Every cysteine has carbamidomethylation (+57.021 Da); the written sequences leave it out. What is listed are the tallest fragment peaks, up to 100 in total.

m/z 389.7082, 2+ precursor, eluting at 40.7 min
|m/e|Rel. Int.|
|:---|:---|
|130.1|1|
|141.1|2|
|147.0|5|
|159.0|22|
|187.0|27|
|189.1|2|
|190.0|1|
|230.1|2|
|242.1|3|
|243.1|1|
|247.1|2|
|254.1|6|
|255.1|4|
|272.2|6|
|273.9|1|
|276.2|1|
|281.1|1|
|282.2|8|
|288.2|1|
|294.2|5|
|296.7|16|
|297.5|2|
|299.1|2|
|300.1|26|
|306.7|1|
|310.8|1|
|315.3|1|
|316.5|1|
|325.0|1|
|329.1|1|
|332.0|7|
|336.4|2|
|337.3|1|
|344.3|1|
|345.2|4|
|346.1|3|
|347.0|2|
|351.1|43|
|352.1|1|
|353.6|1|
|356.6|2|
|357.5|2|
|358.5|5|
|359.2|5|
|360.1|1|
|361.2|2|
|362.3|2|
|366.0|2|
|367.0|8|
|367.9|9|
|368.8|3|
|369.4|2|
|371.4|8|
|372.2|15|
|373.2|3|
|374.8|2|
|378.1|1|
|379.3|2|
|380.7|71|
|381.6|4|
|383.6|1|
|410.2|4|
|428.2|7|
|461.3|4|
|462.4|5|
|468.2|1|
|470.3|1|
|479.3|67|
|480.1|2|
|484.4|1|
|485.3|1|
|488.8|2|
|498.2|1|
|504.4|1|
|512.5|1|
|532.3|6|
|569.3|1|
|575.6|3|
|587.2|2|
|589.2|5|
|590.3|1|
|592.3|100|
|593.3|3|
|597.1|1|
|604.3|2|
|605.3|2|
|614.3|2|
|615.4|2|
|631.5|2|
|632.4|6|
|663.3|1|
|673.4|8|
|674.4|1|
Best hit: DAIQGFK (confidence 99%)
Molecular formula: C35H55N9O11
Calculated mass: 777.4021 Da
Mass error: -0.3 ppm
Bonds covered: 5 of 6
Protein: Acetoin:2,6-dichlorophenolindophenol oxidoreductase subunit alpha (acoA, O31404)
Species: Bacillus subtilis
Fragment matches: 147.0 [y1]; 159.0 [a2]; 187.0 [b2]; 272.2 [a3]; 282.2 [b3-H2O]; 294.2 [y2]; 296.7 [y5++]; 300.1 [b3]; 351.1 [y3]; 352.1 [y3 isotope]; 380.7 [prec-H2O++]; 410.2 [b4-H2O]; 428.2 [b4]; 479.3 [y4]; 480.1 [y4 isotope]; 592.3 [y5]; 593.3 [y5 isotope]; 632.4 [b6]

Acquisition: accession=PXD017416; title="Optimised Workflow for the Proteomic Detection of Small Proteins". Derived from Bacillus subtilis subsp. subtilis str. 168. The sample: strain: 168 trp+; material: cells; extract: Lys-C digest; method: LTQ Orbitrap Elite, CID. The spectra were recorded with CID fragmentation. MS2 resolution: low (0.5 m/z tolerance).